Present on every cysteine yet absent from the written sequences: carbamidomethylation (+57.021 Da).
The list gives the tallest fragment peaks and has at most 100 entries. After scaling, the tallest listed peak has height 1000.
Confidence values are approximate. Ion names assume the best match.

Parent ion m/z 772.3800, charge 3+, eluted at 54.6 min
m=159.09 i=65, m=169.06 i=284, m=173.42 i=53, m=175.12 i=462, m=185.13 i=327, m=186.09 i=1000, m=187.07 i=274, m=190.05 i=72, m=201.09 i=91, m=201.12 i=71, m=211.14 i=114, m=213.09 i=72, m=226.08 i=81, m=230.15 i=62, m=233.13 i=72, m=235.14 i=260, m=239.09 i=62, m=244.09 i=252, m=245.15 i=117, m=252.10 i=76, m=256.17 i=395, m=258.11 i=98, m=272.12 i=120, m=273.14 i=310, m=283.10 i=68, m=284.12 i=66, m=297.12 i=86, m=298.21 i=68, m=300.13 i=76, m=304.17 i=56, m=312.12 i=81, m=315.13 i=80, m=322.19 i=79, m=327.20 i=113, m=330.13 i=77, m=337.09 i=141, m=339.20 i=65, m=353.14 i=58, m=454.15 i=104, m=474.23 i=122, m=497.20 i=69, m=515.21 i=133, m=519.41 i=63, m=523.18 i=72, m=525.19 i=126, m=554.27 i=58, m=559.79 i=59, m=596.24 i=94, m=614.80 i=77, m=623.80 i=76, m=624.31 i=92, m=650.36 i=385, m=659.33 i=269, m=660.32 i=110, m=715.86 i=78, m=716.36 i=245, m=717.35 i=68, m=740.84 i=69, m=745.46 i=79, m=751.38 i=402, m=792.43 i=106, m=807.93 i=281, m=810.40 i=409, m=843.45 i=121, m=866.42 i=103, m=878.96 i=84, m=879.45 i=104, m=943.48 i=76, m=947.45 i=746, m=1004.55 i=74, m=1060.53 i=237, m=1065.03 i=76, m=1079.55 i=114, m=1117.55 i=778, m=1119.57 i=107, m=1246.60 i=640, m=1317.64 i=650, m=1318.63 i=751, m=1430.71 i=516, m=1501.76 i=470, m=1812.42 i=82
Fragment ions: {"y1 +R": 175.12, "y2 +F": 322.19, "y6": 650.36, "y7 +C": 810.40, "y8 +H": 947.45, "y8²⁺": 474.23, "y9 +L": 1060.53, "y10 +G": 1117.55, "y11 +E": 1246.60, "y11²⁺": 623.80, "y12 +A": 1317.64, "y12²⁺": 659.33, "y13 +L": 1430.71, "y13²⁺": 715.86, "y14 +A": 1501.76, "y14²⁺": 751.38, "y15²⁺ +L": 807.93, "y16²⁺ +A": 843.45, "y17²⁺ +A": 878.96, "y18²⁺ +E": 943.48, "y21²⁺ +GGE": 1065.03, "b2 +NA": 186.09, "b4 +GG": 300.13, "y11-H2O²⁺": 614.80, "b2-NH3": 169.06, "b3-NH3": 226.08, "b4-NH3": 283.10, "internal AL": 185.13, "internal GE": 187.07, "internal EA": 201.09, "internal GGE": 244.09, "internal AAL": 256.17, "internal AEG": 258.11, "internal EAA": 272.12, "internal LAL": 298.21, "internal EEA-H2O": 312.12, "internal AGGE": 315.13, "internal AALA": 327.20, "internal EEA": 330.13, "y11²⁺ isotope": 624.31, "y13²⁺ isotope": 716.36}
Best hit: NAGGEEAALALAEGLHCGSALFR via the M+1 peak
Posterior probability: 0.90
Other possibilities: nothing close
Formula: C98H156N30O33S | Calculated mass: 2313.1172 Da | Intensity explained: 71% | Cleavages seen: 17 of 22 | Measured neutral mass: 2314.118 Da (M+1 peak)

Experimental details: The sample was sourced from Homo sapiens. Sample conditions: material: lung tissue; clinical group: lung squamous cell carcinoma tumor; method: label-free LC-MS/MS, Q Exactive, basic reversed-phase fractionation; fraction: bRPLC fraction 06. Cleaved with trypsin. Fragmented using HCD.